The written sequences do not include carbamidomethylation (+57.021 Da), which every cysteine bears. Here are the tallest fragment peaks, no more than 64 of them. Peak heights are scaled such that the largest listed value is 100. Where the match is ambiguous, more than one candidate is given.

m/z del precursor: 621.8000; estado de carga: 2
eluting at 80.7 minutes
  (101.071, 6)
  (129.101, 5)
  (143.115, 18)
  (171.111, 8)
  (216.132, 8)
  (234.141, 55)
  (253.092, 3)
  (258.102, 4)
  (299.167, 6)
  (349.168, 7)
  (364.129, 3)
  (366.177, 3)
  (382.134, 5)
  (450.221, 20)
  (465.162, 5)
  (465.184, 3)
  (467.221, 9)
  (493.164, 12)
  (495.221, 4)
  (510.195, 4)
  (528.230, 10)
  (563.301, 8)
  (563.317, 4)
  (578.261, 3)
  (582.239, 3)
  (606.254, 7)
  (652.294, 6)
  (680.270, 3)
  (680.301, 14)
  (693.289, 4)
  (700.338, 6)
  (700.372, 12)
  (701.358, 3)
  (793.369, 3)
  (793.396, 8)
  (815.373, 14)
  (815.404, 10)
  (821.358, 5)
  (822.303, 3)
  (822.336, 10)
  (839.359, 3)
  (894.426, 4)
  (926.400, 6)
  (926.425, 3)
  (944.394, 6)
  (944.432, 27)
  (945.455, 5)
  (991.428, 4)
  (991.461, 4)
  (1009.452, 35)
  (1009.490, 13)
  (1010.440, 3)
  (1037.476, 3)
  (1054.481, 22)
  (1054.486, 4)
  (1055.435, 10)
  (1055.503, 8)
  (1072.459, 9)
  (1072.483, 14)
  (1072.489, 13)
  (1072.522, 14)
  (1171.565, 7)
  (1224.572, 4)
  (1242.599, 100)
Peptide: AVQEDHITDSK (confidence 0.99)
Chemical formula: C51H83N15O21; Calculated monoisotopic mass: 1241.5888 Da; Backbone bonds with an ion: 9 of 10; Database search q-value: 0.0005; Neutral mass: 1241.585 Da; Order taken from the database: S10-K11
Annotated peaks: 234.141 (y2) | 349.168 (y3) | 450.221 (y4) | 563.301 (y5) | 700.372 (y6) | 815.404 (y7) | 944.432 (y8) | 1072.489 (y9) | 1171.565 (y10) | 171.111 (b2) | 299.167 (b3) | 680.301 (b6) | 793.396 (b7) | 894.426 (b8) | 1009.452 (b9) | 129.101 (y1-H2O) | 216.132 (y2-H2O) | 926.425 (y8-H2O) | 1054.481 (y9-H2O) | 528.230 (y9-NH3²⁺) | 991.461 (b9-H2O) | 143.115 (a2) | 1242.599 (precursor) | 253.092 (internal DH) | 366.177 (internal DHI) | 382.134 (internal EDH) | 467.221 (internal DHIT) | 495.221 (internal EDHI) | 510.195 (internal QEDH) | 101.071 (imm Q)

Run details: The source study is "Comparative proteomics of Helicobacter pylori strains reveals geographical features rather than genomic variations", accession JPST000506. Sample details: organism: Helicobacter pylori. Cleavage enzyme: trypsin.